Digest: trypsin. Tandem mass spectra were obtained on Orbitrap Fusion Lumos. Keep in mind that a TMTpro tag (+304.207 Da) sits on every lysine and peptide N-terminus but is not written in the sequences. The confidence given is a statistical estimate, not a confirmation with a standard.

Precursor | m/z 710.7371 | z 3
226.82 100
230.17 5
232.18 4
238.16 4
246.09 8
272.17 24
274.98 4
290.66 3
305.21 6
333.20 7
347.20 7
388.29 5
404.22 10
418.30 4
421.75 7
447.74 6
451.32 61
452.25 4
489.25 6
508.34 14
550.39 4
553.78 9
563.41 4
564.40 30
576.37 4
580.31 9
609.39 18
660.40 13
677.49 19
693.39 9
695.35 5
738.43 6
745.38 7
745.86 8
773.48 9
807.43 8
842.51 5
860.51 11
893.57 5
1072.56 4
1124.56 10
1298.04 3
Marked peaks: 305.21 = cleaved tag, 451.32 = y1, 452.25 = b1, 564.40 = y2, 580.31 = b2, 677.49 = y3, 693.39 = b3, 807.43 = b4, 893.57 = y5, 1124.56 = b7
Putative IDs:
1. M(ox)QLNSTEISELIK (secure, 99%)
Modifications: oxidation on M1 | Precursor error: -0.2 ppm | Share of listed intensity explained: 33% | Precursor neutral mass: 2129.189 Da | Order taken from the database: S5-E7, S9-E10